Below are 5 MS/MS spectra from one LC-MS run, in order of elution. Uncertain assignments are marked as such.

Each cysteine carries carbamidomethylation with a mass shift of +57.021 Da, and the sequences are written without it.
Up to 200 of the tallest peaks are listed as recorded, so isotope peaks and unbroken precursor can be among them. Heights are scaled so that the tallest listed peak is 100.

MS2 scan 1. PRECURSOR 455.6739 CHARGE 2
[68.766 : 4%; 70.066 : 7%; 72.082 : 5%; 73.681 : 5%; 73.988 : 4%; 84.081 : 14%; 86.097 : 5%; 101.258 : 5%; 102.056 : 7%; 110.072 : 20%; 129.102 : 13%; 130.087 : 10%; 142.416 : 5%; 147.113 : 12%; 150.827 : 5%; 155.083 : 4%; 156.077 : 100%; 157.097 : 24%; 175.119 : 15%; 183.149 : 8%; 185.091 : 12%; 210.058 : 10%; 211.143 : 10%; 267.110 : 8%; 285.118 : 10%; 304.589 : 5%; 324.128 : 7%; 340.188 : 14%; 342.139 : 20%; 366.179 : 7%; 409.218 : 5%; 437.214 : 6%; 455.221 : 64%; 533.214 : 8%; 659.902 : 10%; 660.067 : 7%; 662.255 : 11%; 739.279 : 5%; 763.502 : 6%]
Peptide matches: none found

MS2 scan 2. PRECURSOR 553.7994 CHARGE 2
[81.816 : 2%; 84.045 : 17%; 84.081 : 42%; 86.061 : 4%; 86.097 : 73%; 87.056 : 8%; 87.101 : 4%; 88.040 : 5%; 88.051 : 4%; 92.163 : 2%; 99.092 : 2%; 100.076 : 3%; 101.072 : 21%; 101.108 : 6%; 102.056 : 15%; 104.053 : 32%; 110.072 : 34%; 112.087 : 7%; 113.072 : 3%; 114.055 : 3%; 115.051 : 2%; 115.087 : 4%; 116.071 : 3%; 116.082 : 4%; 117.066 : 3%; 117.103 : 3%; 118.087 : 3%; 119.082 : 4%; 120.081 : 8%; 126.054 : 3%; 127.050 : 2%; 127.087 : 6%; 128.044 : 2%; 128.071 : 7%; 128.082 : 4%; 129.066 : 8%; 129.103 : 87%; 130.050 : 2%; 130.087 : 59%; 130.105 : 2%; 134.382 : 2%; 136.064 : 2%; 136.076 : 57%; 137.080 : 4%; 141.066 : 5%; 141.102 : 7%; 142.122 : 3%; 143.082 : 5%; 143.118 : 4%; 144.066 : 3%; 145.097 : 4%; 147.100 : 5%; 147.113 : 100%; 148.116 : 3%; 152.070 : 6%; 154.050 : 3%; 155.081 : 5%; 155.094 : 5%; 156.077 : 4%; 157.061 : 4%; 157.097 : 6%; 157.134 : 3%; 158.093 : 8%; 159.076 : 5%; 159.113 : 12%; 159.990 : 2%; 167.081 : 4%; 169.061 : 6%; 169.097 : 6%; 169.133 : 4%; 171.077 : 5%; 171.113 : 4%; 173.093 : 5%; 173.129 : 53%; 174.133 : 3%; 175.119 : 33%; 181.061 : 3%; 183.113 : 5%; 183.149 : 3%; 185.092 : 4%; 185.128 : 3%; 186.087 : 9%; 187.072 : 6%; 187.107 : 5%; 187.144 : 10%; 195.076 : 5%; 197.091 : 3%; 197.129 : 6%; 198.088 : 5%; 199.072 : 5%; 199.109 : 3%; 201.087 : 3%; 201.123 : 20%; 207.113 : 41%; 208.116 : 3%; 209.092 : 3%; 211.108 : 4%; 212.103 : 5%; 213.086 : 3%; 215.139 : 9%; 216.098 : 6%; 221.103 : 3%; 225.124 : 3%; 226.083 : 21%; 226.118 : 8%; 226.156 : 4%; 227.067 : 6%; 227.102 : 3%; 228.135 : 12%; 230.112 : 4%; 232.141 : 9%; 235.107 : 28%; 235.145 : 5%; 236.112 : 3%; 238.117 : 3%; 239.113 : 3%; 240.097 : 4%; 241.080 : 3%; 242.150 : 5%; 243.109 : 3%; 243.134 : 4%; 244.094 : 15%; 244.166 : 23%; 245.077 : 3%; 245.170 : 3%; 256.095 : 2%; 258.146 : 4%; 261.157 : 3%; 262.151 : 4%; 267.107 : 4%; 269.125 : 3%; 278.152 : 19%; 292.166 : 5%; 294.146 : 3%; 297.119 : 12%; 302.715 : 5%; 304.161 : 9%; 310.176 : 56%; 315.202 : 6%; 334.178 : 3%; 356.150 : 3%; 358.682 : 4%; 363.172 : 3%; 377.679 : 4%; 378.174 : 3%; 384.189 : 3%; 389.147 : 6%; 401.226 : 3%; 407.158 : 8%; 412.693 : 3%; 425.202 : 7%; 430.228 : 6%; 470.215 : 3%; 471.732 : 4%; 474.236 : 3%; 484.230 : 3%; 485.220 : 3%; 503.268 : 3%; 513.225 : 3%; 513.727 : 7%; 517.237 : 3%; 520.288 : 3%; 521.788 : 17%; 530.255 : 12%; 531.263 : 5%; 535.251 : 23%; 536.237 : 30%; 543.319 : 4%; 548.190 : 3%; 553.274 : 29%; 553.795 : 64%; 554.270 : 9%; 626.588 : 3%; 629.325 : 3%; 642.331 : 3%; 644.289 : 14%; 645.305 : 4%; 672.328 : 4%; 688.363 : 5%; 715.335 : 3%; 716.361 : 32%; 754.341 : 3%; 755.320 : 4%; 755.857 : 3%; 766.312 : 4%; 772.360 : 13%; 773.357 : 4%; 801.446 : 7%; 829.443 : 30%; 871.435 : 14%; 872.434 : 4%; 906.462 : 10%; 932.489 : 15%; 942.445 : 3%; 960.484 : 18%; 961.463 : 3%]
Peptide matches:
1. TVTREELMK (50%)
Annotated peaks:
imm E-H2O	84.05
imm K-NH3	84.08
imm L/I	86.10
imm L/I iso1	87.10
imm K	101.11
imm E	102.06
imm M	104.05
imm R-NH3	112.09
y(1)-H2O	129.10
y(1)-NH3	130.09
y(1)-H2O iso1	130.11
y(1)	147.11
y(1) iso1	148.12
a(2)	173.13
a(2) iso1	174.13
b(2)-H2O	183.11
b(2)	201.12
y(2)	278.15
b(6)++	358.68
b(8)-H2O++	471.73
y(8)++	503.27
y(4)	520.29
precursor++	553.80
a(6)	688.36
b(6)	716.36
a(7)	801.45
b(7)	829.44
y(7)	906.46
a(8)	932.49
b(8)	960.48

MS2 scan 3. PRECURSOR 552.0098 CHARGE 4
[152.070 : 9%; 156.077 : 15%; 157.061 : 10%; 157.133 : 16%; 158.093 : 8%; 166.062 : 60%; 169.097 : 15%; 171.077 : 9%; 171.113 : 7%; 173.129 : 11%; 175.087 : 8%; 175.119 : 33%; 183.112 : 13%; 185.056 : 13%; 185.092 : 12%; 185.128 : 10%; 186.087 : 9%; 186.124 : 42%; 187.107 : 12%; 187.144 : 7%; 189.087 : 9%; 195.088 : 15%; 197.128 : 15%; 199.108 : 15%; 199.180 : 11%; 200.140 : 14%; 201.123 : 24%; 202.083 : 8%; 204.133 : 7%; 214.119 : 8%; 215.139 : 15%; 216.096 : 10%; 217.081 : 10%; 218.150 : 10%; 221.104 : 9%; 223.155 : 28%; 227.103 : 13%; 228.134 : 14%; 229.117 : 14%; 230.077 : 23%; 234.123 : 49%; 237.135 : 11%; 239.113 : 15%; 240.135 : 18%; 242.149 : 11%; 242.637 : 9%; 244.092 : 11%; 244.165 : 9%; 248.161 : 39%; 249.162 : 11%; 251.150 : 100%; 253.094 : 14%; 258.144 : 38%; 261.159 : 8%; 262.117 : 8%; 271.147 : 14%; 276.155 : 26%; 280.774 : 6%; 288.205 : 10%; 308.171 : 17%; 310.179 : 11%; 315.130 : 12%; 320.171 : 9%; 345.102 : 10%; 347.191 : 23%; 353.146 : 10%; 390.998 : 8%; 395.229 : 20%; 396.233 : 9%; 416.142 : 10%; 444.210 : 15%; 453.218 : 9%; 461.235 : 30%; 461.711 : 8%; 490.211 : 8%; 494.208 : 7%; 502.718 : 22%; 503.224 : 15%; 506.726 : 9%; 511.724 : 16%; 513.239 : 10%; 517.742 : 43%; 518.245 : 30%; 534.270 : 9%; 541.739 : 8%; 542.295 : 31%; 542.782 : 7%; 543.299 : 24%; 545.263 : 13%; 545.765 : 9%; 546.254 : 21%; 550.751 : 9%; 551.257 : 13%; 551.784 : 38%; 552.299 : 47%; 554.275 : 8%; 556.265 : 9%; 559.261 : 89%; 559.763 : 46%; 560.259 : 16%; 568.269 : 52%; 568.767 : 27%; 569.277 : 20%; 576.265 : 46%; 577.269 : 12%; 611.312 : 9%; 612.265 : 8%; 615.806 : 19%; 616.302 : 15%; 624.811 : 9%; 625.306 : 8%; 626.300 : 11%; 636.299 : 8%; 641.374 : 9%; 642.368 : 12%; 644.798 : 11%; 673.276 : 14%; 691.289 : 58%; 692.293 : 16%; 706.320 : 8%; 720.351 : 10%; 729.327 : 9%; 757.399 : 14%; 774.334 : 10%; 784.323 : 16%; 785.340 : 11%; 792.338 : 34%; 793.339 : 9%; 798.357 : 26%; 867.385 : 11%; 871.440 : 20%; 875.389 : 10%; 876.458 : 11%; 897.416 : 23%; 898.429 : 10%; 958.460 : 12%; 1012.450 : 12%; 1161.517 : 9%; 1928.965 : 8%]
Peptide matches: unassigned

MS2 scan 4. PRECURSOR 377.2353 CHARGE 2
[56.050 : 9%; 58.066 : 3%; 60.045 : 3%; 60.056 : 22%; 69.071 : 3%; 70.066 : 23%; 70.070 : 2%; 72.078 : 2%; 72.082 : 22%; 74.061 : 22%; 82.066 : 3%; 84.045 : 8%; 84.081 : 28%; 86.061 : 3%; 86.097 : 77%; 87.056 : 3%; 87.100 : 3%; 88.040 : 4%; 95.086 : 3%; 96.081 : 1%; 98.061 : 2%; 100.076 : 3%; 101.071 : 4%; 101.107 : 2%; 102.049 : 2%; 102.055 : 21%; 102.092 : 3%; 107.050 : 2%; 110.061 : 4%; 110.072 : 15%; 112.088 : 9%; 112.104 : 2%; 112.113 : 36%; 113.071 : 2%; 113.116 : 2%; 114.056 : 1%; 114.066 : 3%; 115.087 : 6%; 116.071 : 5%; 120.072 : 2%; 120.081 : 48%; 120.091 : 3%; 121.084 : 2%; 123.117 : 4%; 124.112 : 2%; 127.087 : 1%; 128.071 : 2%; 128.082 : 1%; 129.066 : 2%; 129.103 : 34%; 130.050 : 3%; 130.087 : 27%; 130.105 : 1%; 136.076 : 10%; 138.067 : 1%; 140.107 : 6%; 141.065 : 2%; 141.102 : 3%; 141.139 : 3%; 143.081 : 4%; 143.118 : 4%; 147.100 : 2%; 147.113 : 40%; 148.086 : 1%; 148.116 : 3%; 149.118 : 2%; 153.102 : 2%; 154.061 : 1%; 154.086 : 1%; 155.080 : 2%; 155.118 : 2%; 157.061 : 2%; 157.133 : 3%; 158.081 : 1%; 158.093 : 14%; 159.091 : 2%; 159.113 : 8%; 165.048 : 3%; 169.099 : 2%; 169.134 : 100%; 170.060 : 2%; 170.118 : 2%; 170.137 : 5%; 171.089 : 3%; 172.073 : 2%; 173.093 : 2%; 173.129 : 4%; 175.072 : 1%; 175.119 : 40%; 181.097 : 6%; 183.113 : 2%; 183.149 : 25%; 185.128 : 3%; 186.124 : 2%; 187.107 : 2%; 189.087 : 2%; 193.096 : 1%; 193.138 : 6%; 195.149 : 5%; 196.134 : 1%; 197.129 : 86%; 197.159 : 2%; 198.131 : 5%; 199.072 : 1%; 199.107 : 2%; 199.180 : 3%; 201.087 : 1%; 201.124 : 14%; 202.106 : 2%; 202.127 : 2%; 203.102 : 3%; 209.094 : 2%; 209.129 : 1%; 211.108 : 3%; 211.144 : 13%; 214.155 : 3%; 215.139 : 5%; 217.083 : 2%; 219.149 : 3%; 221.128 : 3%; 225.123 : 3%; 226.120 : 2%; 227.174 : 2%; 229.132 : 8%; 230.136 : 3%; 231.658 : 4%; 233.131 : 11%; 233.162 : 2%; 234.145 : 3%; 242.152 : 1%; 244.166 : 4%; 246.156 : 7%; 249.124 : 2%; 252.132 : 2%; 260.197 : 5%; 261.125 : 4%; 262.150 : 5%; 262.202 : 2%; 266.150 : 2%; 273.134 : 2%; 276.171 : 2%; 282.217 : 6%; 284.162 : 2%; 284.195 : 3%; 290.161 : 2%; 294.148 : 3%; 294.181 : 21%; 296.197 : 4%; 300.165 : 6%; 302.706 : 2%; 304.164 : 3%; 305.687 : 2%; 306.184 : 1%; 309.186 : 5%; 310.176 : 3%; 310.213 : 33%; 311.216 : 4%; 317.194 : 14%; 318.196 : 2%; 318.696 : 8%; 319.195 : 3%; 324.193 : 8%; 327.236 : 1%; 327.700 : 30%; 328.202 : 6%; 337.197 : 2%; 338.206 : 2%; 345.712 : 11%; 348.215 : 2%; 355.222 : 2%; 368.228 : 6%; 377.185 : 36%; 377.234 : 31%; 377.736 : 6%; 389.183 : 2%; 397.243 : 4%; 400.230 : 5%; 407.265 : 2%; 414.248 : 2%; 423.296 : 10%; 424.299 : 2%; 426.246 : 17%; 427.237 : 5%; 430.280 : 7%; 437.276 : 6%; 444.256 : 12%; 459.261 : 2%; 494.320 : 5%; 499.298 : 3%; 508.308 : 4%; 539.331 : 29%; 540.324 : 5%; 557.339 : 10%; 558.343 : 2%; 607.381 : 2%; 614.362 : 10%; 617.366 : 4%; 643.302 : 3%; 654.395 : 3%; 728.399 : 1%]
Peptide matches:
1. VPPVVSR (35%)
Annotated peaks:
imm S	60.05
imm P	70.07
imm V	72.08
imm R-NH3	112.09
y(1)-NH3	158.09
a(2)	169.13
a(2) iso1	170.14
y(1)	175.12
b(2)	197.13
b(2) iso1	198.13
y(2)	262.15
b(3)-H2O	276.17
b(3)	294.18
int(PVV)	296.20
y(6)-H2O++	318.70
y(6)-H2O++ iso1	319.20
y(6)++	327.70
y(6)++ iso1	328.20
precursor-H2O++	368.23
precursor++	377.23
precursor++ iso1	377.74
y(5)-H2O	539.33
y(5)	557.34
y(5) iso1	558.34
y(6)	654.40

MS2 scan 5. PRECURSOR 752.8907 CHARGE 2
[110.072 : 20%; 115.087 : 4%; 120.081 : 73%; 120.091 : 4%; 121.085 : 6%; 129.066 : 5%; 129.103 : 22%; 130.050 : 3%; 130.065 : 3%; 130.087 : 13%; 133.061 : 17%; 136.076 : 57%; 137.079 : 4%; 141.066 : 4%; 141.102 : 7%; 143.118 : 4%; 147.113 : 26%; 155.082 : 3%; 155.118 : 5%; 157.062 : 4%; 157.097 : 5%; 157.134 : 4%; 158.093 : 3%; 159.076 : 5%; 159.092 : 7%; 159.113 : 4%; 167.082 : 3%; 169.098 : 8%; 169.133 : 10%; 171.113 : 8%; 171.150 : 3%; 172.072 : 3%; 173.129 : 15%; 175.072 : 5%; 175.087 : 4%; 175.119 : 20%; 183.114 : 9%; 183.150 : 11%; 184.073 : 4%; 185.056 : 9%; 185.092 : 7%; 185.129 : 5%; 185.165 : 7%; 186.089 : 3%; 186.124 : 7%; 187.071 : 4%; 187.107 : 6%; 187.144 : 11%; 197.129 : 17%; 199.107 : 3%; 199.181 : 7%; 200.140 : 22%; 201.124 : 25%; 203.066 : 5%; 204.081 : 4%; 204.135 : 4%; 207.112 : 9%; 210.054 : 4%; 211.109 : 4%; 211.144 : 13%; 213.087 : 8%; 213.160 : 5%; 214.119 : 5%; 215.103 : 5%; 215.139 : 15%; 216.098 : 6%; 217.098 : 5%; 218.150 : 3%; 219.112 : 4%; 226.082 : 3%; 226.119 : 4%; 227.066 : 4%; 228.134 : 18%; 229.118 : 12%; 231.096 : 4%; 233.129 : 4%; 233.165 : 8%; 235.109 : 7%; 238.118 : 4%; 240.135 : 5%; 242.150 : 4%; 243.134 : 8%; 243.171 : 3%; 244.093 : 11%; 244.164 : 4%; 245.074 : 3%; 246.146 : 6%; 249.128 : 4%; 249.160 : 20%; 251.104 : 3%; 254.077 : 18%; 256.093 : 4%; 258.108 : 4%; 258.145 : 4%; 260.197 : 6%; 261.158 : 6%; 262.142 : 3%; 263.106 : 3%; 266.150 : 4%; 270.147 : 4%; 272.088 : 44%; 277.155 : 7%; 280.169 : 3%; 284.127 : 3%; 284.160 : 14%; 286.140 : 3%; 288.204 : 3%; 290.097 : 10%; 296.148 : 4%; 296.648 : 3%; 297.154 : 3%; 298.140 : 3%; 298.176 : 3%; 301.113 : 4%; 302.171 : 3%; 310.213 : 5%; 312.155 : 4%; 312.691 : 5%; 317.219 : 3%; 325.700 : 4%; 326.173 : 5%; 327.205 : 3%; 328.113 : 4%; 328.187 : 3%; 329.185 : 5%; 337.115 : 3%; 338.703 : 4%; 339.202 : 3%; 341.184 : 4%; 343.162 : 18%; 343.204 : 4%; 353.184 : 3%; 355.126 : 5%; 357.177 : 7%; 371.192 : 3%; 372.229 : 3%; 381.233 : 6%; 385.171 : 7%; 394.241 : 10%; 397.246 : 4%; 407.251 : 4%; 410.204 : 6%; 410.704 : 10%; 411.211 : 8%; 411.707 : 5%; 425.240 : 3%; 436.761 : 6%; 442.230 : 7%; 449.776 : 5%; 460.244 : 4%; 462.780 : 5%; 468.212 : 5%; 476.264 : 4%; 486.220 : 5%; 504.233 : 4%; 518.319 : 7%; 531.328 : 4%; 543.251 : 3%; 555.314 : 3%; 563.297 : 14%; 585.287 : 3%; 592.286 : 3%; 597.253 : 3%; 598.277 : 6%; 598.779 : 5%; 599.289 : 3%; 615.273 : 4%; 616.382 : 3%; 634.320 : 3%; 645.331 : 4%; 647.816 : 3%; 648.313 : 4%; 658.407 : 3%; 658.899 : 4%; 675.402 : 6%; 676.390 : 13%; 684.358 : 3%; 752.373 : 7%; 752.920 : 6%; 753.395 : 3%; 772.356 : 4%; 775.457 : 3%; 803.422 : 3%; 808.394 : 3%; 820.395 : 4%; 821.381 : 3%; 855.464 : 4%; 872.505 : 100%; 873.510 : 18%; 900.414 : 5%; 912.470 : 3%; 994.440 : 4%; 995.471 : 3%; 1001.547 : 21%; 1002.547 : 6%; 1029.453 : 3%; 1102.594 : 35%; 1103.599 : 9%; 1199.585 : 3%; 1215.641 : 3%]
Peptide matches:
1. DSSLTEPVISGMLR (98%)
Modified residues: none
Theoretical neutral mass: 1503.7603 Da
Bond coverage: 11 of 13
Source protein: Serine/threonine protein phosphatase 2A regulatory subunit (pptr-2, A9UJN4)
Location: 349-362
Order not shown by the fragments: D1-S2, G11-M12
Annotated peaks:
y(1)-NH3	158.09
a(2)	175.07
y(1)	175.12
b(2)-H2O	185.06
b(2)	203.07
int(ISG-H2O)	240.14
int(ISG)	258.15
b(3)-H2O	272.09
int(SLT-H2O)	284.16
y(2)	288.20
b(3)	290.10
int(SLT)	302.17
int(PVI)	310.21
int(EPV)	326.17
b(4)-H2O	385.17
int(PVIS)	397.25
y(8)++	436.76
y(4)	476.26
b(5)-H2O	486.22
b(5)	504.23
y(5)	563.30
y(6)	676.39
y(7)	775.46
y(8)	872.51
y(8) iso1	873.51
y(9)	1001.55
y(9) iso1	1002.55
y(10)	1102.59
y(10) iso1	1103.60

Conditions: The study's record names Caenorhabditis elegans and Homo sapiens. The digestion used trypsin. Run on Q Exactive HF, fragmented with HCD.